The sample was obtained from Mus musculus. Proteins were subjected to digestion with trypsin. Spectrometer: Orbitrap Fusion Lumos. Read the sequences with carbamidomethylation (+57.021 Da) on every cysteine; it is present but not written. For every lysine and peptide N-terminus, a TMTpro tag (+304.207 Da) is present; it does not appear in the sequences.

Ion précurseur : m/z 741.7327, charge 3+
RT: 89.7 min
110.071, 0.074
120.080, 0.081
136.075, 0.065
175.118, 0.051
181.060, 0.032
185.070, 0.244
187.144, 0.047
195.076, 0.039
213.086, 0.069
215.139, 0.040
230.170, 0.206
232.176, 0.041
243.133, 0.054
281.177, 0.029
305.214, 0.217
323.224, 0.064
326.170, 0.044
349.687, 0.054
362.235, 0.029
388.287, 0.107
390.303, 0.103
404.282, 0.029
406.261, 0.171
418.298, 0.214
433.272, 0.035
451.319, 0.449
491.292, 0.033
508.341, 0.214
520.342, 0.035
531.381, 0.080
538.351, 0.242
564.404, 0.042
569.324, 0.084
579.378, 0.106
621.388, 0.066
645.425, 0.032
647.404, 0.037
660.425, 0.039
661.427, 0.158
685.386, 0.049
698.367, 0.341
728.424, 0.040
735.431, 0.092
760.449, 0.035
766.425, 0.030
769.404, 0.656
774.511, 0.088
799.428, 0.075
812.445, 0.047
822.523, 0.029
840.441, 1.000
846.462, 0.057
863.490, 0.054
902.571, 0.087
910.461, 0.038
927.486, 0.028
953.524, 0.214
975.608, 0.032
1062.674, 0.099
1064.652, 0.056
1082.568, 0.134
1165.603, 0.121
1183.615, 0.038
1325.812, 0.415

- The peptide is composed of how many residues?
  14 residues long.

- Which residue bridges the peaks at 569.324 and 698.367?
  Between the peaks lies a gap of 129.043, matching glutamate (E), for which the residue mass is 129.043.

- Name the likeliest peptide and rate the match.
  1. TYEAALETIQNM(ox)SK (prob. 99%)

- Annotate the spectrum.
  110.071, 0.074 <none>
120.080, 0.081 <none>
136.075, 0.065 <immonium Y>
175.118, 0.051 <none>
181.060, 0.032 <none>
185.070, 0.244 <none>
187.144, 0.047 <internal TI-CO>
195.076, 0.039 <none>
213.086, 0.069 <none>
215.139, 0.040 <internal TI>
230.170, 0.206 <none>
232.176, 0.041 <none>
243.133, 0.054 <internal LE>
281.177, 0.029 <none>
305.214, 0.217 <cleaved tag>
323.224, 0.064 <none>
326.170, 0.044 <none>
349.687, 0.054 <none>
362.235, 0.029 <none>
388.287, 0.107 <none>
390.303, 0.103 <none>
404.282, 0.029 <none>
406.261, 0.171 <b1>
418.298, 0.214 <none>
433.272, 0.035 <none>
451.319, 0.449 <y1>
491.292, 0.033 <none>
508.341, 0.214 <none>
520.342, 0.035 <y2-H2O>
531.381, 0.080 <none>
538.351, 0.242 <y2>
564.404, 0.042 <none>
569.324, 0.084 <b2>
579.378, 0.106 <none>
621.388, 0.066 <y3-CH4SO>
645.425, 0.032 <none>
647.404, 0.037 <none>
660.425, 0.039 <none>
661.427, 0.158 <none>
685.386, 0.049 <y3>
698.367, 0.341 <b3>
728.424, 0.040 <none>
735.431, 0.092 <y4-CH4SO>
760.449, 0.035 <none>
766.425, 0.030 <none>
769.404, 0.656 <b4>
774.511, 0.088 <none>
799.428, 0.075 <y4>
812.445, 0.047 <a5>
822.523, 0.029 <none>
840.441, 1.000 <b5>
846.462, 0.057 <none>
863.490, 0.054 <y5-CH4SO>
902.571, 0.087 <none>
910.461, 0.038 <y5-NH3>
927.486, 0.028 <y5>
953.524, 0.214 <b6>
975.608, 0.032 <none>
1062.674, 0.099 <none>
1064.652, 0.056 <none>
1082.568, 0.134 <b7>
1165.603, 0.121 <b8-H2O>
1183.615, 0.038 <b8>
1325.812, 0.415 <none>

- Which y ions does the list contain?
  y1, y2, y3, y4 and y5.

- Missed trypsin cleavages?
  There are none.

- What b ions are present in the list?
  b1, b2, b3, b4, b5, b6, b7 and b8.